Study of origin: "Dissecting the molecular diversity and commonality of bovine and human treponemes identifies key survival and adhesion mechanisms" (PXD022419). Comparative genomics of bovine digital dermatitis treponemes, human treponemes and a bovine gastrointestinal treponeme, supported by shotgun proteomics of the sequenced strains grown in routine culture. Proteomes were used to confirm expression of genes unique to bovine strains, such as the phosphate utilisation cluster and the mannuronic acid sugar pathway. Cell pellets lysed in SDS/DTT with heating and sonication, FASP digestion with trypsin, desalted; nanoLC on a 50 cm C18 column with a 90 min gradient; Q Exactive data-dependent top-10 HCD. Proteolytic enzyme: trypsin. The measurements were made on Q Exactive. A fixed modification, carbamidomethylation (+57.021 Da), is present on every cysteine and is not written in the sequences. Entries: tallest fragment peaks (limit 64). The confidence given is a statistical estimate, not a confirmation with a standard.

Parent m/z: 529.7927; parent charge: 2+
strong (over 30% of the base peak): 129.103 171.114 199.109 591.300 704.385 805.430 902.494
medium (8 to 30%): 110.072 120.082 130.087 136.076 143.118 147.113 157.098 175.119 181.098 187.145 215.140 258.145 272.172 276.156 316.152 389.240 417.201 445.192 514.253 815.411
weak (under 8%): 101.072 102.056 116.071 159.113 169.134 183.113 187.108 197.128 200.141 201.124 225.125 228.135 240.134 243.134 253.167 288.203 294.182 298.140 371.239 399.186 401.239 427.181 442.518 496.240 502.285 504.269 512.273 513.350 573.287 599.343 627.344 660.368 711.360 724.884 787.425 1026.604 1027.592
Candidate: GVPTISDLEK (high)
PTMs: none
Elemental formula: C46H79N11O17
Precursor error: +5.0 ppm
Matched intensity: 79%
Precursor neutral mass: 1057.571 Da
Order not shown by the fragments: G1-V2
Identified fragments:
  102.06 immonium E
  129.10 a2
  130.09 y1-NH3
  147.11 y1
  157.10 b2
  169.13 internal VP-CO
  171.11 internal PT-CO
  181.10 internal PT-H2O
  183.11 internal IS-H2O
  187.15 internal TI-CO
  197.13 internal VP
  199.11 internal PT
  201.12 internal IS
  215.14 internal TI
  225.13 internal LE-H2O
  243.13 internal LE
  258.15 y2-H2O
  276.16 y2
  298.14 internal ISD-H2O
  316.15 internal ISD
  389.24 y3
  417.20 internal TISD
  445.19 internal SDLE
  504.27 y4
  514.25 internal PTISD
  573.29 y5-H2O
  591.30 y5
  704.39 y6
  787.43 y7-H2O
  805.43 y7
  902.49 y8